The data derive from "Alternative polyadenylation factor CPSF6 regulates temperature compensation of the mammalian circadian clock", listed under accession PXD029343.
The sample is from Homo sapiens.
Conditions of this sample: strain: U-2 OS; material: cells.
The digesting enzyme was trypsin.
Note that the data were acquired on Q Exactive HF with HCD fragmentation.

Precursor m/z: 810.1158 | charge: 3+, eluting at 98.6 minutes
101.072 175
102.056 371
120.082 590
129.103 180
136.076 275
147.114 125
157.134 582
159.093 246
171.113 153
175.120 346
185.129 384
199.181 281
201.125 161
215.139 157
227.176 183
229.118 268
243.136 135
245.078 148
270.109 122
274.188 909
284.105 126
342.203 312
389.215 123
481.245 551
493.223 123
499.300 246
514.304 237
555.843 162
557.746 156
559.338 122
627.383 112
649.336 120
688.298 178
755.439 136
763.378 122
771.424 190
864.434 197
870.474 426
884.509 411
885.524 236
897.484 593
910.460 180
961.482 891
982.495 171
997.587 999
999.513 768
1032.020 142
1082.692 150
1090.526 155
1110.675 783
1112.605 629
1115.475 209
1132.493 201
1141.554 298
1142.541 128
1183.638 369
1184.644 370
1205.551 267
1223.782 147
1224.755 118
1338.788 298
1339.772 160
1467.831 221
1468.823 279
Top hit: ALFARPDLLLLDEPTNM(ox)LDVR (prob. 0.90)
Chemical formula: C108H178N28O33S; Precursor error: +17.4 ppm; Bond coverage: 15 of 20; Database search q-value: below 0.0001; Precursor neutral mass: 2427.326 Da; Residues whose order the peaks leave open: A1-L2, F3-R5, P6-D7, M17-L18
Peak labels:
101.072 175 none
102.056 371 immonium E
120.082 590 immonium F
129.103 180 none
136.076 275 none
147.114 125 none
157.134 582 a2
159.093 246 none
171.113 153 none
175.120 346 y1
185.129 384 b2
199.181 281 int(LL-CO)
201.125 161 int(DL-CO)
215.139 157 none
227.176 183 int(LL)
229.118 268 int(DL)
243.136 135 none
245.078 148 int(DE)
270.109 122 none
274.188 909 y2
284.105 126 none
342.203 312 int(DLL)
389.215 123 y3
481.245 551 y8^2
493.223 123 none
499.300 246 b9^2
514.304 237 none
555.843 162 b10^2
557.746 156 none
559.338 122 b5
627.383 112 none
649.336 120 y5
688.298 178 int(PTNM(ox)LD)
755.439 136 none
763.378 122 y6
771.424 190 b7
864.434 197 y7
870.474 426 none
884.509 411 b8
885.524 236 none
897.484 593 y8-CH4SO
910.460 180 none
961.482 891 y8
982.495 171 none
997.587 999 b9
999.513 768 none
1032.020 142 none
1082.692 150 none
1090.526 155 y9
1110.675 783 b10
1112.605 629 none
1115.475 209 none
1132.493 201 none
1141.554 298 y10-CH4SO
1142.541 128 none
1183.638 369 none
1184.644 370 none
1205.551 267 y10
1223.782 147 none
1224.755 118 none
1338.788 298 b12
1339.772 160 none
1467.831 221 b13
1468.823 279 b13+i